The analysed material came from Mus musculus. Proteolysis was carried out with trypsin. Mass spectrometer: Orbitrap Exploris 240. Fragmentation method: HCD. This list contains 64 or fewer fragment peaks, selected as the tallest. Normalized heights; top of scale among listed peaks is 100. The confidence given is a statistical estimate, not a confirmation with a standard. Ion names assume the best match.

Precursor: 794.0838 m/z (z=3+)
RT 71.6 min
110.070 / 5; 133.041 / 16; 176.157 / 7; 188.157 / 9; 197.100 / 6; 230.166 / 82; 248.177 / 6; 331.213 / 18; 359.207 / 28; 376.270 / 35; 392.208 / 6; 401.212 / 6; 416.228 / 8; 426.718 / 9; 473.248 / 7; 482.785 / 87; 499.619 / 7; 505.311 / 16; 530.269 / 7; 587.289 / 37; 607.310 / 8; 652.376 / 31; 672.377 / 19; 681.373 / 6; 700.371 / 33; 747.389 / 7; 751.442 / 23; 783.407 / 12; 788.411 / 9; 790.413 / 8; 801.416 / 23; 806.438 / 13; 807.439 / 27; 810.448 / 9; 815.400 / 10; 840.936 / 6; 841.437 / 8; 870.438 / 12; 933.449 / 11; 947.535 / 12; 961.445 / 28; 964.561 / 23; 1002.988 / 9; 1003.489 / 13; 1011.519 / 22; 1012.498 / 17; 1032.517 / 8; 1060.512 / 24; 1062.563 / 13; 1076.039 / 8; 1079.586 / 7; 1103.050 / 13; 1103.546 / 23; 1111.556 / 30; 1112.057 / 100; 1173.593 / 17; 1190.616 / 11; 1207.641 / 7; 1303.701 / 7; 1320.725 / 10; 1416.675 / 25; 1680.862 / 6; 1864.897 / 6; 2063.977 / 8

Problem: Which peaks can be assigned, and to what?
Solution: 376.270 -> y(1); 505.311 -> y(2); 652.376 -> y(3); 751.442 -> y(4); 964.561 -> y(6); 482.785 -> y(6)++; 1079.586 -> y(7); 1207.641 -> y(8); 1320.725 -> y(9); 790.413 -> y(11)++; 1680.862 -> y(12); 840.936 -> y(12)++; 1011.519 -> y(17)++; 359.207 -> b(1); 416.228 -> b(2); 473.248 -> b(3); 530.269 -> b(4); 587.289 -> b(5); 700.371 -> b(6); 801.416 -> b(7); 961.445 -> b(8); 1060.512 -> b(9); 1173.593 -> b(10); 1416.675 -> b(12); 815.400 -> b(14)++; 1002.988 -> b(17)++; 947.535 -> y(6)-NH3; 1062.563 -> y(7)-NH3; 1190.616 -> y(8)-NH3; 1303.701 -> y(9)-NH3; 783.407 -> b(7)-H2O; 331.213 -> a(1); 672.377 -> a(6); 933.449 -> a(8); 1032.517 -> a(9); 788.411 -> precursor-NH3+++; 133.041 -> imm(C(cam)); 230.166 -> whole tag; 841.437 -> y(12)++ iso1; 1003.489 -> b(17)++ iso1

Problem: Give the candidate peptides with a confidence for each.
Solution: [TMT6plex]-EGGGGITC[Carbamidomethyl]VLQDGRVFEK[TMT6plex] (confidence 0.99)

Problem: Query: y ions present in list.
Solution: y1, y2, y3, y4, y6, y7, y8, y9, y11, y12 and y17.

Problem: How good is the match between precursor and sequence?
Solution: theoretical_mz=794.0947; error=-13.7 ppm.

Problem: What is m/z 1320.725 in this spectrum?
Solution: The identity of the m/z 1320.725 peak is y(9): the last 9 residues (LQDGRVFEK), charge 1+.